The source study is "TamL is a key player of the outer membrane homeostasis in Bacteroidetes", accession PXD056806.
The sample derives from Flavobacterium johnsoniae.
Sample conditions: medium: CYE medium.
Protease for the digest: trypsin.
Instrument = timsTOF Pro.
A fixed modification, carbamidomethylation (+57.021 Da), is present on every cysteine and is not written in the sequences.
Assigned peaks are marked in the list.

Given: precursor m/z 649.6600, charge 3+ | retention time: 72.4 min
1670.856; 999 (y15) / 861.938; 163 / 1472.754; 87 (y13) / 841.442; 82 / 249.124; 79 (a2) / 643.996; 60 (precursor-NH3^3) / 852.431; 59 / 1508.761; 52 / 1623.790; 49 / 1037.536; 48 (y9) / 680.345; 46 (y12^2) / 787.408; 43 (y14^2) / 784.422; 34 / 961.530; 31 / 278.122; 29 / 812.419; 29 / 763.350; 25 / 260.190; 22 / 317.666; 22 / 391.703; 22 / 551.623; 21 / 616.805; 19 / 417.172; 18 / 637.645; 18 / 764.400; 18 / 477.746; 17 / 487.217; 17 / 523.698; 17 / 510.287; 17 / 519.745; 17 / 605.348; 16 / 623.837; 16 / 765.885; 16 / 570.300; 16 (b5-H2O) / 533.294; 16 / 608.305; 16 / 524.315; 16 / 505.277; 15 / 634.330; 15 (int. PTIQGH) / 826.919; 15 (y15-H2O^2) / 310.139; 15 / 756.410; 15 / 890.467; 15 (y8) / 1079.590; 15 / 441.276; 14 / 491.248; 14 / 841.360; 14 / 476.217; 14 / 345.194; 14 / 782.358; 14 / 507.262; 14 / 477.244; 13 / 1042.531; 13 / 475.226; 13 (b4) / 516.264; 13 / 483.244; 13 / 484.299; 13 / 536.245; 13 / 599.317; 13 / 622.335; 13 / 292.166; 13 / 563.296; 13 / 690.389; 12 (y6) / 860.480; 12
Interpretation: FEPTIQGHFAEGMLELK, 0.90
Precursor mass error: -1.3 ppm; Explained intensity: 55%; Bonds covered: 7 of 16; Protein match: adenosine deaminase (SAMN05444388_10483, A0A1M5M8I1); Residues: 134-150